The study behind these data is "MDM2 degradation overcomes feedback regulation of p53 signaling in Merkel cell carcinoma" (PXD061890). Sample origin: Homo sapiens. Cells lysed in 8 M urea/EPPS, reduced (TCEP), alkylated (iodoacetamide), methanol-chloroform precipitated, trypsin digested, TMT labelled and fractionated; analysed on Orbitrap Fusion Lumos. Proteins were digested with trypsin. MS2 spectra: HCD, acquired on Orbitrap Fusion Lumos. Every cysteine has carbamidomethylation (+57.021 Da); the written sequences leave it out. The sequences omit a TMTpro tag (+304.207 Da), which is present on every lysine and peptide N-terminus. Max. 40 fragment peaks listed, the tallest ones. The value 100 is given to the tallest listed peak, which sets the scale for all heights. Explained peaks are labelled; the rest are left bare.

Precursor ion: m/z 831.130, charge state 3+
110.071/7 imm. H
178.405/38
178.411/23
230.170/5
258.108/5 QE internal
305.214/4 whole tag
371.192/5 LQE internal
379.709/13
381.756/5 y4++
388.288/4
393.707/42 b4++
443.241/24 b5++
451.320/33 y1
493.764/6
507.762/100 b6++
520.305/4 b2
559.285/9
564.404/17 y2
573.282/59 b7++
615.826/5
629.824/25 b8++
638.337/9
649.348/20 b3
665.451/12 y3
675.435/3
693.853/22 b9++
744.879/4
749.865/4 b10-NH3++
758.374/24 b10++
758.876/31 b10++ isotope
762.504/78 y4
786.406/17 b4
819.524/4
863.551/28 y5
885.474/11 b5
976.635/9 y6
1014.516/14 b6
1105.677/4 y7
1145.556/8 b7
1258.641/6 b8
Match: SQEHVEMLQEITPTLK (confidence 99%)
Modifications: only the fixed ones | Share of listed intensity explained: 83% | Cleavages seen: 14 of 15 | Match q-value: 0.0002 | Protein match: Serine/threonine-protein kinase SMG1 (SMG1, Q96Q15) | Residues: 3482-3497 | Order not fixed by the main ion series: S1-Q2